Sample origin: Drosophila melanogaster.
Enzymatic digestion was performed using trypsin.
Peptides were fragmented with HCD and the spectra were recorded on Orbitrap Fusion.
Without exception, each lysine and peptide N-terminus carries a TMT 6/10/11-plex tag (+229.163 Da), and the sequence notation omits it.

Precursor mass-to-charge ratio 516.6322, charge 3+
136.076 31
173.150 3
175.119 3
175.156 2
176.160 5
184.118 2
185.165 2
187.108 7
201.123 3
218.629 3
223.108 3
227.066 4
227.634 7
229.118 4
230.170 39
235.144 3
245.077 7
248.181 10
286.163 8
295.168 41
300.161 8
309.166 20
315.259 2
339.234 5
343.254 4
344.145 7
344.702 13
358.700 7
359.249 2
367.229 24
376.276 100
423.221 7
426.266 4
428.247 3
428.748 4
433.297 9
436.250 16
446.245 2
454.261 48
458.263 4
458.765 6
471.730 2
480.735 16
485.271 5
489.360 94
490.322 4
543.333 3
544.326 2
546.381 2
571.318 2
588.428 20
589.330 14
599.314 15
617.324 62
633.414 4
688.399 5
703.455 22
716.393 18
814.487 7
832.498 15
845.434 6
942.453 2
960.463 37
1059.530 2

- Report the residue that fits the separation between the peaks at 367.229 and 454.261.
  Gap: 87.032 | Match: serine (S) | Residue mass: 87.032

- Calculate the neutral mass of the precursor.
  A neutral mass of 1546.875 Da follows from (m/z − 1.00728) × 3.

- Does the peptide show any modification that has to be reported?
  No modifications to list.

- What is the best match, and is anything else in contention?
  HSYVEDVIK
Est. probability: 0.99
Also possible: none

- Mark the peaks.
  376.276 y1, 489.360 y2, 617.324 b3, 454.261 b2, 230.170 tag ion, 960.463 b6, 136.076 immonium Y, 367.229 b1, 703.455 y4, 588.428 y3, 309.166 b3 2+, 716.393 b4, 480.735 b6 2+, 436.250 b2-H2O, 599.314 b3-H2O, 832.498 y5, 589.330 a3, 300.161 b3-H2O 2+, 227.634 b2 2+, 358.700 b4 2+, 344.145 internal-VED, 423.221 b5 2+, 245.077 internal-ED, 814.487 y5-H2O, 845.434 b5, 688.399 a4, 339.234 a1, 229.118 internal-VE, 227.066 internal-ED-H2O, 426.266 a2, 218.629 b2-H2O 2+, 201.123 internal-VE-CO, 184.118 b1 2+, 942.453 b6-H2O, 359.249 y1-NH3, 1059.530 b7, 471.730 b6-H2O 2+

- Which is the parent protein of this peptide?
  SUMO-activating enzyme subunit 1 (CG12276, A0ANV7), residues 175 to 183 (shared; other genes: 1).

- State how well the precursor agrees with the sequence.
  theoretical_mz=516.6326; error=-0.9 ppm.

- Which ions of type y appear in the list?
  y1, y2, y3, y4 and y5.